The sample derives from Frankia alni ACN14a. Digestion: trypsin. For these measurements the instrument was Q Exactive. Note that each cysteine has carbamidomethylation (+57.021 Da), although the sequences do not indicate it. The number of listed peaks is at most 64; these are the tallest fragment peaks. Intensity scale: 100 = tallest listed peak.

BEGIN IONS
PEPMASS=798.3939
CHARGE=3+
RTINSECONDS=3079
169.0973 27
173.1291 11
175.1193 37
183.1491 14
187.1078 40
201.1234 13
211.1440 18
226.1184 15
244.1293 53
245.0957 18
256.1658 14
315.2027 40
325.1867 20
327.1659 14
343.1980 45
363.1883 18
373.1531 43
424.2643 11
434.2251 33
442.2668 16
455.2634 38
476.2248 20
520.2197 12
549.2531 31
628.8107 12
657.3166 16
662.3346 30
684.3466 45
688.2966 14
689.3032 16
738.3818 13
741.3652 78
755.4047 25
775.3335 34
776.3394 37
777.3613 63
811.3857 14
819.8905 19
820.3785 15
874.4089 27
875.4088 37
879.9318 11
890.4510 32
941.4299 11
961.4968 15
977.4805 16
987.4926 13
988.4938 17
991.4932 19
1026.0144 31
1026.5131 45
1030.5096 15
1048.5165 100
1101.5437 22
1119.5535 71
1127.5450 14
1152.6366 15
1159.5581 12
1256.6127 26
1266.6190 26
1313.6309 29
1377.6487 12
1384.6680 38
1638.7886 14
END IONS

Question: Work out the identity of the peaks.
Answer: y3 +SEK 363.19; y4 +A 434.23; y5 +D 549.25; y6 +I 662.33; y7 +D 777.36; y8 +L 890.45; y9 +T 991.49; y10 +G 1048.52; y11 +A 1119.55; y12 +F 1266.62; y15^2 +PM(ox)Q 819.89; b2 +SV 187.11; b3 +G 244.13; b4 +V 343.20; b5 +V 442.27; b8 +ANQ 755.40; b11 +PM(ox)Q 1127.55; y10-H2O 1030.51; y11-H2O 1101.54; y13-NH3 1377.65; y16-NH3^2 875.41; b2-H2O 169.10; b3-H2O 226.12; b4-H2O 325.19; b8-NH3 738.38; b12-H2O 1256.61; b14-H2O 1384.67; a4 315.20; internal-PM(ox) 245.10; internal-VGV 256.17; internal-QPM(ox) 373.15; internal-PM(ox)QF 520.22

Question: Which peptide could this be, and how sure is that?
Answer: SVGVVANQPM(ox)QFAGTLDIDASEK
Certainty: 0.99

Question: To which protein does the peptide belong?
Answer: Propionyl-CoA carboxylase beta chain (PCCase) (Propanoyl-CoA:carbon dioxide ligase) (pcc, Q0RRE6), residues 287 to 309.

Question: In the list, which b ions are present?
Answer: b2, b3, b4, b5, b8 and b11.

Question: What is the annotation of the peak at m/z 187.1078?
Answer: The annotation at m/z 187.1078 is b2, which stands for the first 2 residues (SV), charge 1+.